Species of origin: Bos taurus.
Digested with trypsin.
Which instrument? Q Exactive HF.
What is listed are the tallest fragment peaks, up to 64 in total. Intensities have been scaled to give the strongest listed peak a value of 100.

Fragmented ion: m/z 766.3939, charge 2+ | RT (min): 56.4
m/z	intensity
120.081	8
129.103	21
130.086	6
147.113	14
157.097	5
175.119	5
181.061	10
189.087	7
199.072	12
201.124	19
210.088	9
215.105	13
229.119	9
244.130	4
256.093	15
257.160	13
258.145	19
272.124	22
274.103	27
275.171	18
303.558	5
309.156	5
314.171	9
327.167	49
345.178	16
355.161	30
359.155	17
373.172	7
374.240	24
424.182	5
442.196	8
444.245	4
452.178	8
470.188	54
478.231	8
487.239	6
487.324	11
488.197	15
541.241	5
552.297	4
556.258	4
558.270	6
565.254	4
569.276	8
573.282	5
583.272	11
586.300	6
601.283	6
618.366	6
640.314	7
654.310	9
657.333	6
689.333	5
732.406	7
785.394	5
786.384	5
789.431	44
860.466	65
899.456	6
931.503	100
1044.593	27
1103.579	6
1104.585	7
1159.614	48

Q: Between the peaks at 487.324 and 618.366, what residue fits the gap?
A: The gap equals 131.042 and corresponds to methionine (M), which has a residue mass of 131.040.

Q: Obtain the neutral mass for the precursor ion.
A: 1530.773 Da, from (m/z − 1.00728) × 2.

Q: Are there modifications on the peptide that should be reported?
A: No, there is none to report.

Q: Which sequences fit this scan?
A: ESGVDIAAGNMLVQK
Probability: 99%

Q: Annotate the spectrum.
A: 129.103 y1-H2O | 130.086 y1-NH3 | 147.113 y1 | 157.097 internal GV | 189.087 a2 | 199.072 b2-H2O | 201.124 internal DI-CO | 215.105 internal VD | 229.119 internal DI | 244.130 internal SGV | 256.093 b3-H2O | 257.160 y2-H2O | 258.145 y2-NH3 | 272.124 internal GVD | 274.103 b3 | 275.171 y2 | 345.178 a4 | 355.161 b4-H2O | 359.155 internal SGVD | 373.172 b4 | 374.240 y3 | 470.188 b5-H2O | 487.324 y4 | 488.197 b5 | 583.272 b6-H2O | 601.283 b6 | 618.366 y5 | 654.310 b7-H2O | 732.406 y6 | 789.431 y7 | 860.466 y8 | 931.503 y9 | 1044.593 y10 | 1159.614 y11

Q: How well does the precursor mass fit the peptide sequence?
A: The expected m/z is 766.3929, making the error +1.3 ppm.

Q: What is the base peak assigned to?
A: Identity of m/z 931.503: y9 - the last 9 residues (AAGNMLVQK), charge 1+.

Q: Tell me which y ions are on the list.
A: y1, y2, y3, y4, y5, y6, y7, y8, y9, y10 and y11.

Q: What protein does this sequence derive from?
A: Trifunctional purine biosynthetic protein adenosine-3 (GART, Q59A32), residues 439 to 453.